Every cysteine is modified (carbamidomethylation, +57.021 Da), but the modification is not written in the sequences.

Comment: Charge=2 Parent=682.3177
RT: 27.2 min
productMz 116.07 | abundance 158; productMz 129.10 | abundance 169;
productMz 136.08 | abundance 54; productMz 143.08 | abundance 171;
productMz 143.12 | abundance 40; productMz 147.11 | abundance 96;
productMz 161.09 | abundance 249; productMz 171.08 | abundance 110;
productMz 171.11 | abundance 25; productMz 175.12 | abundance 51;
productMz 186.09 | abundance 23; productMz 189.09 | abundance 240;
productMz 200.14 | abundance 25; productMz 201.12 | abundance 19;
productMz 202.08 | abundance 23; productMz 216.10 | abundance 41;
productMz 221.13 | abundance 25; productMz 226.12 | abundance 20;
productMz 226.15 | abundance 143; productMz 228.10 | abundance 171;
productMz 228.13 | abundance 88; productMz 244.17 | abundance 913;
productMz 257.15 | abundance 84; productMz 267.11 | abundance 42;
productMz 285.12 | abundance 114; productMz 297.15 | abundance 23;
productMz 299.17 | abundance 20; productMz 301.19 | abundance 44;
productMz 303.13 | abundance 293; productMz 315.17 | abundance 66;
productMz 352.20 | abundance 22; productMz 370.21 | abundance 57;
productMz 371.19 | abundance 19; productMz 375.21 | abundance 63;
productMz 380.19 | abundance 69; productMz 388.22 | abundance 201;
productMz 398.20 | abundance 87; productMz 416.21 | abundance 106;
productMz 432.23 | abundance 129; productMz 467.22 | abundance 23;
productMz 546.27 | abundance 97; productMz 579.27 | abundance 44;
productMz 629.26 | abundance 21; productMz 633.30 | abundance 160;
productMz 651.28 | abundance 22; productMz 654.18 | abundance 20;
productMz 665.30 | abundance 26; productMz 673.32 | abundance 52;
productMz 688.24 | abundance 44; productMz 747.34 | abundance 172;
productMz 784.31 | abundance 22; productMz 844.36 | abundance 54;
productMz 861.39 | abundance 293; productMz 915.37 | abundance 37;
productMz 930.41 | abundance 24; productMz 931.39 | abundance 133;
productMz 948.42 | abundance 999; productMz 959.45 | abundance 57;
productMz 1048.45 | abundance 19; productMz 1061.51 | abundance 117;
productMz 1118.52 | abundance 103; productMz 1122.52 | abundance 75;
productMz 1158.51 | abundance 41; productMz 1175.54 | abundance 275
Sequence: STGGLSNNSNGMPK
How sure: 99%
PTMs: none | Chemical formula: C53H90N18O22S | Precursor error: +0.8 ppm | Matched intensity: 83% | Residues the ladder does not order: S1-T2
Matched peaks: 147.11 y1, 244.17 y2, 375.21 y3, 432.23 y4, 546.27 y5, 633.30 y6, 747.34 y7, 861.39 y8, 948.42 y9, 1061.51 y10, 1118.52 y11, 1175.54 y12, 189.09 b2, 303.13 b4, 416.21 b5, 129.10 y1-H2O, 226.15 y2-H2O, 844.36 y8-NH3, 930.41 y9-H2O, 931.39 y9-NH3, 1158.51 y12-NH3, 579.27 y12-H2O(2+), 171.08 b2-H2O, 228.10 b3-H2O, 285.12 b4-H2O, 398.20 b5-H2O, 915.37 b10-NH3, 161.09 a2, 388.22 a5, 143.12 GL-CO internal, 171.11 GL internal, 201.12 LS internal, 202.08 SN internal, 216.10 TGG internal, 228.13 GGL internal, 297.15 LSN-H2O internal, 315.17 LSN internal

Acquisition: The sample was digested using trypsin.